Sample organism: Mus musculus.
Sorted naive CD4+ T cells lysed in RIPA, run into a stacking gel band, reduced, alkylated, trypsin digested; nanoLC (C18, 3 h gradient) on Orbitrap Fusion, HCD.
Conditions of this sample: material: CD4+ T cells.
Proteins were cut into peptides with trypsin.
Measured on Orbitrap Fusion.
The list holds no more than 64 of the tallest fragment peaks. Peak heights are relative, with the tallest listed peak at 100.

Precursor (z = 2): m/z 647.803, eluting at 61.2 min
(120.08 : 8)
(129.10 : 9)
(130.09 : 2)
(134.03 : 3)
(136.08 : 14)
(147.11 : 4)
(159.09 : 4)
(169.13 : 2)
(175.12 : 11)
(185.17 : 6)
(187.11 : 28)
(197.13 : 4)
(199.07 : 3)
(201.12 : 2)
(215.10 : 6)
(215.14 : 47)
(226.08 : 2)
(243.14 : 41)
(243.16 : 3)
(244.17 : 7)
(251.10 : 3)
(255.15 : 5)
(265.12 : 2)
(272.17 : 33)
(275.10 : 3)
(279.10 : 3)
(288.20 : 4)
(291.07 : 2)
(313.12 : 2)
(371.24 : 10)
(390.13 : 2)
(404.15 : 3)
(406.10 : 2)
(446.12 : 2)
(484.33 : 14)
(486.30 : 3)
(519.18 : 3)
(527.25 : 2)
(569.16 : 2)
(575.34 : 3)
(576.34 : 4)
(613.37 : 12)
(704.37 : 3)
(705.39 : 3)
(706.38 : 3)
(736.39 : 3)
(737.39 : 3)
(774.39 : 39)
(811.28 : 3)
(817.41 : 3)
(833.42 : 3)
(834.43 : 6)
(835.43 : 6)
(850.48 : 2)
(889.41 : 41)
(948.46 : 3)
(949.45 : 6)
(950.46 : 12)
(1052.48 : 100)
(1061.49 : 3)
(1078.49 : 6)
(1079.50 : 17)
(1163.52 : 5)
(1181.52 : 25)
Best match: IEYDC[Carboxymethyl]ELVPR
Confidence: very strong
Mods: carboxymethylation on C5; Calculated mass: 1293.5911 Da; Intensity explained: 68%; Backbone bonds with an ion: 9 of 9; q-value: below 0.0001; From protein: Protein RCC2 (Rcc2, Q8BK67); Protein positions: 299-308; Neutral mass: 1293.591 Da; Order not fixed by the main ion series: none
Fragment ions: y1 175.12, y2 272.17, y3 371.24, y4 484.33, y5 613.37, y6 774.39, y7 889.41, y8 1052.48, y9 1181.52, b2 243.14, b6 811.28, y2-NH3 255.15, y9-H2O 1163.52, a2 215.14, internal VP-CO 169.13, internal VP 197.13, internal YD-CO 251.10, internal YD 279.10, internal C[Carboxymethyl]E 291.07, internal C[Carboxymethyl]EL 404.15, internal DC[Carboxymethyl]E 406.10, internal DC[Carboxymethyl]EL 519.18, internal EYDC[Carboxymethyl] 569.16, immonium Y 136.08